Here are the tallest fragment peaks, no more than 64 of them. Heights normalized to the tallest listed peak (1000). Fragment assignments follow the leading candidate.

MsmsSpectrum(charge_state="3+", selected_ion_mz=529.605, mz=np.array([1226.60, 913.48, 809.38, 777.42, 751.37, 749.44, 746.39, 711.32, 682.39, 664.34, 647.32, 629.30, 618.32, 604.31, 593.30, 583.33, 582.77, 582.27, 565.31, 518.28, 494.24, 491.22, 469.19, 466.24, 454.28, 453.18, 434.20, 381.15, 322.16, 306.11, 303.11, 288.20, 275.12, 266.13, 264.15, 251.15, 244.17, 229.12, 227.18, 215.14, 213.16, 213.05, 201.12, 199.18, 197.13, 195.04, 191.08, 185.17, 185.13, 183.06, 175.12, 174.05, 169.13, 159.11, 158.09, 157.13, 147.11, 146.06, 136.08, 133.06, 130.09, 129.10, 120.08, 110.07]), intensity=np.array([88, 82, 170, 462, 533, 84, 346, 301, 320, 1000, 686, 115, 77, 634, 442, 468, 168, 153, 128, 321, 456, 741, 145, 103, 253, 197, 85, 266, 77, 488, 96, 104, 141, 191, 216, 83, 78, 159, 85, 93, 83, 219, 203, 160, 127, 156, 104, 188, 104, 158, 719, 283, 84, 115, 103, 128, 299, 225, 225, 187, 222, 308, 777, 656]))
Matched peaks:
175.12	y1 +R
322.16	y2 +M(+15.99)
469.19	y3 +M(+15.99)
582.27	y4 +L
711.32	y5 +E
266.13	b2 +HQ
381.15	b3 +D
191.08	b3^2+
494.24	b4 +L
593.30	b5 +V
664.34	b6 +A
777.42	b7 +L
158.09	y1-NH3
518.28	y4-CH4SO
746.39	y6-CH4SO
647.32	b6-NH3
466.24	a4
749.44	a7
110.07	immonium H
Match: HQDLVALVELM(+15.99)M(+15.99)R
Certainty: confident, 99%
Modified residues: oxidation on M11 and oxidation on M12
Formula: C67H115N19O21S2
Calculated mass: 1585.7956 Da
Matched intensity: 40%
Bond coverage: 11 of 12
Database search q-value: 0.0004
Neutral mass: 1585.793 Da

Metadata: Organisms in this study: Spodoptera frugiperda and Trichoplusia ni. Conditions of this sample: strain: Sf21; material: cells; extract: tryptic peptides, high pH reversed-phase prefractionated; method: MaxQuant Andromeda peak list, HCD FTMS. Proteolysis: trypsin. Fragment peaks have been charge-reduced to 1+ wherever their charge could be determined.